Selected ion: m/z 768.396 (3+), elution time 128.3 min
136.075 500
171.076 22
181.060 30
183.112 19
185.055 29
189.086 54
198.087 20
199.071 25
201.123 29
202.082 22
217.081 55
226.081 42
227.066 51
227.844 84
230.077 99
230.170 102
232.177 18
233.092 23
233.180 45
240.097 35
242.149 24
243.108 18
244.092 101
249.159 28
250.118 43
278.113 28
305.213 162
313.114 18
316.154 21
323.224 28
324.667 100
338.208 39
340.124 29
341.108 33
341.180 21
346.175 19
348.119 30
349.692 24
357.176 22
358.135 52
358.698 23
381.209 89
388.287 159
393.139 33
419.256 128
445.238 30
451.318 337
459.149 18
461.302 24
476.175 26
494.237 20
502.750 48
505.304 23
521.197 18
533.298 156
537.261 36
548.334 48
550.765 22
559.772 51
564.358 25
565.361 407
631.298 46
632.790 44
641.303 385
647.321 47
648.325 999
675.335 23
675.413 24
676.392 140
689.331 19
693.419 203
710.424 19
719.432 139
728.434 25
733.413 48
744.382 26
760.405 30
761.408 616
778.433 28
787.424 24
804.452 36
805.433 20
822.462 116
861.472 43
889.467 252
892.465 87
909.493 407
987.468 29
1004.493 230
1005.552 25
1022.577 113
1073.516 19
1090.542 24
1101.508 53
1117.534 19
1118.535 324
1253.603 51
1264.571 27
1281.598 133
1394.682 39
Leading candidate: (+304.21)-NNDLQDNYLSEQNK(+304.21) (firm, 99%)
Mods: a TMTpro tag on the N-terminus and a TMTpro tag on K14 | Intensity explained: 74% | Bond coverage: 13 of 13 | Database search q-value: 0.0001 | Protein: Leucine zipper protein 1 (LUZP1, Q86V48) | Position in protein: 319-332 | Observed mass: 2302.166 Da | Order not shown by the fragments: none
Peak identities: 451.32 y1; 565.36 y2; 693.42 y3; 822.46 y4; 909.49 y5; 1022.58 y6; 419.26 b1; 533.30 b2; 648.33 b3; 761.41 b4; 889.47 b5; 1004.49 b6; 1118.54 b7; 1281.60 b8; 1394.68 b9; 548.33 y2-NH3; 675.41 y3-H2O; 676.39 y3-NH3; 804.45 y4-H2O; 805.43 y4-NH3; 892.47 y5-NH3; 1005.55 y6-NH3; 631.30 b3-NH3; 744.38 b4-NH3; 987.47 b6-NH3; 1101.51 b7-NH3; 1264.57 b8-NH3; 505.30 a2; 733.41 a4; 861.47 a5; 1090.54 a7; 1253.60 a8; 183.11 internal LS-H2O; 189.09 internal SE-CO; 199.07 internal SE-H2O; 201.12 internal LS; 202.08 internal ND-CO; 217.08 internal SE; 230.08 internal ND; 242.15 internal LQ; 243.11 internal QN; 244.09 internal QD; 250.12 internal NY-CO; 278.11 internal NY; 357.18 internal DLQ; 358.14 internal QDN; 393.14 internal DNY; 521.20 internal QDNY; 136.08 imm(Y); 305.21 whole tag

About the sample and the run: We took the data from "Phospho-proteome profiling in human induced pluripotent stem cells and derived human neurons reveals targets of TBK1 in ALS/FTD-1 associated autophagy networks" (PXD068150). Species sampled: Homo sapiens. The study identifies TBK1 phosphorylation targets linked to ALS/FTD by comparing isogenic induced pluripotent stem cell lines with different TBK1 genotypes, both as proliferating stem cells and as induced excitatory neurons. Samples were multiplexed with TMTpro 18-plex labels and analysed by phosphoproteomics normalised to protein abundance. The sample: method: TMTpro 18-plex, Orbitrap HCD MS2. Peptides were produced with trypsin as the protease. Fragmentation: HCD.